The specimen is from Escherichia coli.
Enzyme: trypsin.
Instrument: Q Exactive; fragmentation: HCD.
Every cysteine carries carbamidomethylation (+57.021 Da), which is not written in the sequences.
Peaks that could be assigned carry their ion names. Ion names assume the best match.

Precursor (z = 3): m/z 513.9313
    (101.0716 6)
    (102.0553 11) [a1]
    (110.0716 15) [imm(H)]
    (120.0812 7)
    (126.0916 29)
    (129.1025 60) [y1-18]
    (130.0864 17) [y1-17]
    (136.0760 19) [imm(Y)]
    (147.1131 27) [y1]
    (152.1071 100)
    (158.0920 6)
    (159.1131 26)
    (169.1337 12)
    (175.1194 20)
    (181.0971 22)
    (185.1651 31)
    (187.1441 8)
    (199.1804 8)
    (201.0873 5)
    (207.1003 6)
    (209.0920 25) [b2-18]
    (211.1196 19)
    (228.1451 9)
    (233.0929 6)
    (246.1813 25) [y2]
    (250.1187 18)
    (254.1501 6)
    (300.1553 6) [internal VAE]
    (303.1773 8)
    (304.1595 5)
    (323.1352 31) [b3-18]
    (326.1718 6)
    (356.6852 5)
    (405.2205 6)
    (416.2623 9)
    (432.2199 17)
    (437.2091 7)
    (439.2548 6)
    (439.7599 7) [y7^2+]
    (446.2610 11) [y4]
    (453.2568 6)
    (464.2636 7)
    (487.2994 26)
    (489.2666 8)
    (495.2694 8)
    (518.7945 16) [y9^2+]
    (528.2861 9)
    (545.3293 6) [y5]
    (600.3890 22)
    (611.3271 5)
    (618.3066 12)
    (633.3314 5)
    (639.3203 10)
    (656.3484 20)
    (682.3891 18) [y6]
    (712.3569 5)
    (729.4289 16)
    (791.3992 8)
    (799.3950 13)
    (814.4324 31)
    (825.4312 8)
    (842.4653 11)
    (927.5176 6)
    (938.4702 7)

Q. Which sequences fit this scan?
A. EPNYSAK(cr)HVAEVK (almost certain)

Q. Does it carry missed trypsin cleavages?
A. Missed sites: 0.

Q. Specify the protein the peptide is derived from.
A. Phospho-2-dehydro-3-deoxyheptonate aldolase, Phe-sensitive (aroG, P0AB92), residues 238 to 250.

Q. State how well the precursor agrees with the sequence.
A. Against the calculated m/z of 513.9316, the error is -0.5 ppm.